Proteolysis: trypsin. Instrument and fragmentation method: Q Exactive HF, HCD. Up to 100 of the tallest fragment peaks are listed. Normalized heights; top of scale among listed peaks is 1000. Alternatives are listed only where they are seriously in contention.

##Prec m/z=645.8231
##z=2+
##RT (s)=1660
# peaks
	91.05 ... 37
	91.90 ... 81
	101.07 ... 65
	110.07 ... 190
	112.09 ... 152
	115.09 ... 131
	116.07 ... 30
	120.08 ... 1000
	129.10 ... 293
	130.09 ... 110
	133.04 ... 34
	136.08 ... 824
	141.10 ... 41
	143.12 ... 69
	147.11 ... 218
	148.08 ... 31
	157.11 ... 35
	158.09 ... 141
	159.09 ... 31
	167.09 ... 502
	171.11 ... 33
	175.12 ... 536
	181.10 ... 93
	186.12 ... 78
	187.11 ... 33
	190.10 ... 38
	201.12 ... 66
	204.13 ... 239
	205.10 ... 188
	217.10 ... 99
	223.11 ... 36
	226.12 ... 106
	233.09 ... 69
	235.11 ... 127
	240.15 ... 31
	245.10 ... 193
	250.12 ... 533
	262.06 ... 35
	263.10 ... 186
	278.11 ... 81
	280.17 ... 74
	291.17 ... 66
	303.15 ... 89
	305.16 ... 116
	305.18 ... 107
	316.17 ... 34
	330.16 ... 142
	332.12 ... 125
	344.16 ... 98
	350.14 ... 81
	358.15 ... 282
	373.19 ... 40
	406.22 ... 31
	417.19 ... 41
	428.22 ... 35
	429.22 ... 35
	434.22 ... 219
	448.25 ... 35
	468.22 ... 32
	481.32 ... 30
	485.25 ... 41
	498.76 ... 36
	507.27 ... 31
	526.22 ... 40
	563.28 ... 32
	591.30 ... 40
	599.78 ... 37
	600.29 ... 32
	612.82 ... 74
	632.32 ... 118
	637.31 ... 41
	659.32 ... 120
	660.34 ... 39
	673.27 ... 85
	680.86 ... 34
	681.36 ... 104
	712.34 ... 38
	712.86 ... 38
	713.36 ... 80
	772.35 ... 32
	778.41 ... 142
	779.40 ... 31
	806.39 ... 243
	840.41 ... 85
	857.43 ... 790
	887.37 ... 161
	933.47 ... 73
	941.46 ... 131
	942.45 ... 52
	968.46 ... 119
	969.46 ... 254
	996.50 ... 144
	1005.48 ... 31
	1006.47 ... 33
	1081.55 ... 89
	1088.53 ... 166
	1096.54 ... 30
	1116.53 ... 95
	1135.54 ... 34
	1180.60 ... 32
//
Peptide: [+57.0215]-GYRPQFYFR
Match probability: 65%
Not ruled out: none
Matched peaks: imm(Q) 101.07, imm(R-17) 112.09, imm(F) 120.08, imm(Y) 136.08, y1-18 157.11, y1-17 158.09, y1 175.12, internal-PQ 226.12, a2 250.12, b2 278.11, y2-17 305.16, internal-PQF 373.19, a3 406.22, b3-17 417.19, y6^2 429.22, b3 434.22, y3-17 468.22, y3 485.25, y7-17^2 498.76, y7^2 507.27, y4 632.32, precursor-17^2 637.31, b5 659.32, b6 806.39, y6-17 840.41, y6 857.43, a7 941.46, b7 969.46, y7-17 996.50, a8 1088.53, b8 1116.53